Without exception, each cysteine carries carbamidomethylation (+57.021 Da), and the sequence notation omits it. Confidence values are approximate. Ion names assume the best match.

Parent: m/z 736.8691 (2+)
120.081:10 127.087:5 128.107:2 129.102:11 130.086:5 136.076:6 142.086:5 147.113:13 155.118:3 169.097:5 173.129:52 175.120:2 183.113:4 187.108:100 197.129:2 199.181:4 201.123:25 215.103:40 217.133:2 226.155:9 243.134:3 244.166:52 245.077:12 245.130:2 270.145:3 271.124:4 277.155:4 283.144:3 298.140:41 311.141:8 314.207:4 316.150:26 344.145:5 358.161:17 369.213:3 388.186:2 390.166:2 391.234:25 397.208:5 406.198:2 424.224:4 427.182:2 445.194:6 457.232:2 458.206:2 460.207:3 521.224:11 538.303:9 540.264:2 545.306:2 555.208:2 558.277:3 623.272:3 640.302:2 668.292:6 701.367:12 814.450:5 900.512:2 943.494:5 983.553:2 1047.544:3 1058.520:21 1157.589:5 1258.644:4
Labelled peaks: 147.113 y1 +K; 244.166 y2 +P; 391.234 y3 +F; 538.303 y4 +F; 701.367 y5 +Y; 814.450 y6 +I; 943.494 y7 +E; 1058.520 y8 +D; 1157.589 y9 +V; 1258.644 y10 +T; 215.103 b2 +DV; 316.150 b3 +T; 129.102 y1-H2O; 130.086 y1-NH3; 226.155 y2-H2O; 298.140 b3-H2O; 397.208 b4-H2O; 187.108 a2; 173.129 internal VT-CO; 183.113 internal VT-H2O; 201.123 internal VT; 217.133 internal FP-CO; 243.134 internal EI; 245.077 internal DE; 245.130 internal FP; 277.155 internal IY; 283.144 internal YF-CO; 311.141 internal YF; 344.145 internal VDE; 358.161 internal DEI; 388.186 internal EIY-H2O; 406.198 internal EIY; 424.224 internal IYF; 445.194 internal TVDE; 457.232 internal VDEI; 458.206 internal YFF; 521.224 internal DEIY; 120.081 imm. F; 136.076 imm. Y
Candidate sequences:
1) DVTVDEIYFFPK (prob. 99%)
Chemical formula: C71H101N13O21
Monoisotopic mass: 1471.7235 Da
Error: +0.1 ppm
Matched intensity: 88%
Backbone bonds with an ion: 10 of 11
Observed mass: 1471.724 Da
Order taken from the database: D1-V2

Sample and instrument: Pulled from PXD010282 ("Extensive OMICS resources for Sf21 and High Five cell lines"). The study covers Spodoptera frugiperda and Trichoplusia ni. Enzyme used for proteolysis: trypsin. Fragment m/z values are singly charged equivalents where a charge could be assigned, and as recorded otherwise.